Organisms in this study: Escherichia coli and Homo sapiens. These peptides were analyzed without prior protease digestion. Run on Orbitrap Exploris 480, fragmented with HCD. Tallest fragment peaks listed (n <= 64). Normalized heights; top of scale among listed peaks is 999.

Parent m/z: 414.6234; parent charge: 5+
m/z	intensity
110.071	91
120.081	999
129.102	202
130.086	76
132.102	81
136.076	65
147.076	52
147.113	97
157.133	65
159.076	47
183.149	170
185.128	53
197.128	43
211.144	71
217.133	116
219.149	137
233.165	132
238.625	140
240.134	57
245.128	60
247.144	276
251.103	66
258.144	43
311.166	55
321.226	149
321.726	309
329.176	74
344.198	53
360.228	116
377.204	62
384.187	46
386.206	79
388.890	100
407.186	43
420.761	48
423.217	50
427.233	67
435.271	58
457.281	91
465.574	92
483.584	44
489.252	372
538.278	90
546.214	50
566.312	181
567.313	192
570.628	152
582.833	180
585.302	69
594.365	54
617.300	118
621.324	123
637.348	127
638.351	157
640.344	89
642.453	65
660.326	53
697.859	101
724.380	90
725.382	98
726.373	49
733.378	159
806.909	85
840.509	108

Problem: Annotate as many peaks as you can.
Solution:
y1 147.113
y3 377.204
y5 621.324
y5 2+ 311.166
y9 2+ 582.833
y9 3+ 388.890
y10 2+ 640.344
y10 3+ 427.233
y11 2+ 697.859
y11 3+ 465.574
y12 2+ 733.378
y12 3+ 489.252
y13 2+ 806.909
y13 3+ 538.278
y14 3+ 570.628
b2 247.144
b3 360.228
b4 457.281
y1-H2O 129.102
y1-NH3 130.086
y2-H2O 258.144
a2 219.149
internal LP-CO 183.149
internal LP 211.144
internal PF-CO 217.133
internal PF 245.128
imm(F) 120.081

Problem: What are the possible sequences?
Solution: VFLPFADDKRKMPFTEK 99%

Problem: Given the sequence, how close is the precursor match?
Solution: Theoretical m/z = 414.6236, thus error = -0.5 ppm.